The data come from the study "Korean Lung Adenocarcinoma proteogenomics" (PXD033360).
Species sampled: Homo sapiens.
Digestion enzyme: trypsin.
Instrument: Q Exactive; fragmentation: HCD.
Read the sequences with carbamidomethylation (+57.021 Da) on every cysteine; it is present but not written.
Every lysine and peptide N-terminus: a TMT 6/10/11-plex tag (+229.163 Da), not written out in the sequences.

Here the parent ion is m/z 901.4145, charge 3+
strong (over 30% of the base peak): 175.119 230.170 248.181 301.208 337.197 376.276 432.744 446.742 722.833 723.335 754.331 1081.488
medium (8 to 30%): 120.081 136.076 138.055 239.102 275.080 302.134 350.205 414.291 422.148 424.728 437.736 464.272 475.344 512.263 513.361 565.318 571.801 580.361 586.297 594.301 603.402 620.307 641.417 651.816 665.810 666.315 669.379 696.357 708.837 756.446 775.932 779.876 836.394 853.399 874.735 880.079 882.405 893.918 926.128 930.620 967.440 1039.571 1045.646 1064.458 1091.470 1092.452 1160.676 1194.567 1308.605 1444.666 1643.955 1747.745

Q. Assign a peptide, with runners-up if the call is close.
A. {"FSTMPFM(ox)FCNINNVCNFASR": 0.95}

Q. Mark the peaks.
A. [(230.170, "intact tag"), (1081.488, "y9"), (754.331, "y6"), (175.119, "y1"), (594.301, "y5"), (853.399, "y7"), (967.440, "y8"), (120.081, "imm(F)"), (1064.458, "y9-17"), (696.357, "b4"), (565.318, "b3"), (1308.605, "y11"), (1444.666, "b10-64"), (880.079, "p-64^3"), (1194.567, "y10"), (422.148, "int(FCN)"), (464.272, "b2")]

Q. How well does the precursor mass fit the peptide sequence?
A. Calc. m/z 901.4110, error +3.9 ppm.